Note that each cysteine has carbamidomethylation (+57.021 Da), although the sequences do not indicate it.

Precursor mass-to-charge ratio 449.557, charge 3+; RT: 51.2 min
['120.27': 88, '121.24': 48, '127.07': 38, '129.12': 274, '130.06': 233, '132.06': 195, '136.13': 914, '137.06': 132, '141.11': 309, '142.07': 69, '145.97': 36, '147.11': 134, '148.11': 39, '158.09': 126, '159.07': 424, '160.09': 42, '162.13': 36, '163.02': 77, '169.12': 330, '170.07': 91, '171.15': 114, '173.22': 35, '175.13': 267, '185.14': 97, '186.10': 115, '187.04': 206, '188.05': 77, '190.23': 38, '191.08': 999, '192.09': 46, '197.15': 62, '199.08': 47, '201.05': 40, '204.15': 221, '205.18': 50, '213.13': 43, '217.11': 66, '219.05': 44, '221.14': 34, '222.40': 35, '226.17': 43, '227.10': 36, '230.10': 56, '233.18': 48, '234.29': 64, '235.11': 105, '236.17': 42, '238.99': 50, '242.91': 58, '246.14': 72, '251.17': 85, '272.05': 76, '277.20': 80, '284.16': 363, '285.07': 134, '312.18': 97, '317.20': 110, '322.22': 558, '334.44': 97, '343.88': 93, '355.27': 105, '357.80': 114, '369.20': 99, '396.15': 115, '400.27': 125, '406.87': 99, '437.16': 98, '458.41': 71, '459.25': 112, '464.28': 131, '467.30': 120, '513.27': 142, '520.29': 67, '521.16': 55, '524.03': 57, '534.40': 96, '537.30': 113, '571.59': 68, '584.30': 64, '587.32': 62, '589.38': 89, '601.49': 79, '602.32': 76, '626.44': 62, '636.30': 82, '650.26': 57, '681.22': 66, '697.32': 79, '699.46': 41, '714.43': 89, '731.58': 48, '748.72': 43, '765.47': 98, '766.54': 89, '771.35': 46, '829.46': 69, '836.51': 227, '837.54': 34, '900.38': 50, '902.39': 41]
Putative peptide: YWPADLHM[Oxidation]IGK - near certain
Mods: oxidation on M8 | Formula: C63H91N15O16S | Calculated mass: 1345.6489 Da | Intensity explained: 29% | Bond coverage: 7 of 10 | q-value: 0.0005 | From protein: Methionine--tRNA ligase (metG, I7FSA8) | Taxon: Mycolicibacterium smegmatis | Neutral mass: 1345.649 Da
Peak assignments: 136.13 = immonium Y, 322.22 = a2, 159.07 = immonium W, 129.12 = y1-18, 204.15 = y2, 187.04 = y2-17, 147.11 = y1, 464.28 = y4, 186.10 = y2-18, 357.80 = y6^2, 317.20 = y3, 714.43 = y6, 829.46 = y7, 900.38 = y8

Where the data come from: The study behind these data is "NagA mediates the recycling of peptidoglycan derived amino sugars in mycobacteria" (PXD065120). Sample species: Mycolicibacterium smegmatis. Sample conditions: material: whole cells; medium: Middlebrook 7H9; time: mid-exponential phase (OD600 0.8); genotype: wild type. Proteolysis was carried out with trypsin. Measurements were performed with Orbitrap Fusion as the instrument. Expect fragment mass errors of up to 0.5 m/z.